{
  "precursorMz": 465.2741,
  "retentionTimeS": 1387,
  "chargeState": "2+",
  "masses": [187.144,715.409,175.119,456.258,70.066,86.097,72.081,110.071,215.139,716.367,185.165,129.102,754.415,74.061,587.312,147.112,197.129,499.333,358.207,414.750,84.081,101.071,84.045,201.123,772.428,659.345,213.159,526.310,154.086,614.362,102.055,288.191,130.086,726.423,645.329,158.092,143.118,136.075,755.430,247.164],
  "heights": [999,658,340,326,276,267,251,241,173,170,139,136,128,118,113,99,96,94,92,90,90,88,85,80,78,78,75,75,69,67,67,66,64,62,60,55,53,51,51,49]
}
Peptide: TLTDRPVK
Certainty: very high, 99%
Modified residues: none
Formula: C40H72N12O13
Bonds covered: 6 of 7
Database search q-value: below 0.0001
Protein: 5-methyltetrahydropteroyltriglutamate-homocysteine S-methyltransferase (RAM_26780, A0A9R0P042)
Location: 118-125
Precursor neutral mass: 928.534 Da
Annotated peaks: 70.066 P immonium | 72.081 V immonium | 74.061 a1 | 84.081 K-NH3 immonium | 86.097 L/I immonium | 129.102 y1-H2O | 130.086 y1-NH3 | 147.112 y1 | 187.144 a2 | 197.129 b2-H2O | 215.139 b2 | 288.191 a3 | 358.207 y6 2+ | 414.750 y7 2+ | 499.333 y4 | 587.312 b5 | 614.362 y5 | 715.409 y6

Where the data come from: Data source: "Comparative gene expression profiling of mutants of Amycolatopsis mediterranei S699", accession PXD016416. This one is from Amycolatopsis mediterranei S699. The sample: material: cells. Cleavage enzyme: trypsin. The instrument in this experiment was Q Exactive.